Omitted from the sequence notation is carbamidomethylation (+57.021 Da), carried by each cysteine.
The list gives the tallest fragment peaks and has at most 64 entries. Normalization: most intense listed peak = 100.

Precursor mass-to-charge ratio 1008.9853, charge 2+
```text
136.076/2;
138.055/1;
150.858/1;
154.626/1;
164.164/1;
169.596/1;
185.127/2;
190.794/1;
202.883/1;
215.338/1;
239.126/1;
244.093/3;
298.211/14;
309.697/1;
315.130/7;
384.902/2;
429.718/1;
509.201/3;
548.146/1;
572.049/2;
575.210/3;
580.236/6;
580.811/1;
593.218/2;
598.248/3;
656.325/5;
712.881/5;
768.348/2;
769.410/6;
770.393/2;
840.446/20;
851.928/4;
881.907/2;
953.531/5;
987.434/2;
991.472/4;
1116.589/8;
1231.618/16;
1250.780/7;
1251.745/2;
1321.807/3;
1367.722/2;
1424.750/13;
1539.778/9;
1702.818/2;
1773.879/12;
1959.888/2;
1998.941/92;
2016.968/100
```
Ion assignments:
185.127 y_1 +R[Label:13C(6)15N(4)]
298.211 y_2 +L
656.325 y_5 +NED
769.410 y_6 +L
840.446 y_7 +A
953.531 y_8 +I
1116.589 y_9 +Y
1231.618 y_10 +D
1367.722 y_11 +K[Label:13C(6)15N(2)]
1424.750 y_12 +G
712.881 y_12(2+)
1539.778 y_13 +D
770.393 y_13(2+)
851.928 y_14(2+) +Y
1773.879 y_15 +A
244.093 b_2 +QD
315.130 b_3 +A
593.218 b_5 +YD
575.210 b_5-H2O
768.348 b_7-H2O
2016.968 prec
136.076 Y immonium
Candidate: QDAYDGK[Label:13C(6)15N(2)]DYIALNEDLR[Label:13C(6)15N(4)], probability 0.99
Modifications: a heavy SILAC label on K7 and a heavy SILAC label on R17; Formula: C74[13C]12H131N17[15N]6O32; Calculated monoisotopic mass: 2015.9555 Da; Intensity explained: 63%; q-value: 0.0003; Neutral mass: 2015.956 Da

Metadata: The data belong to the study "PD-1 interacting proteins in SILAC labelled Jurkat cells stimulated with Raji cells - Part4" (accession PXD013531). The origin of the sample is Homo sapiens. Recorded for this sample: strain: Jurkat T cells with heavy-labelled Raji B cells; material: PD-1-OST affinity-purified complexes from cell lysate; extract: Strep-Tactin affinity purification. The digestion used trypsin. Data acquired on Orbitrap Fusion Lumos. Peaks come from MaxQuant's processed lists, in which most multiply charged fragments are given as 1+.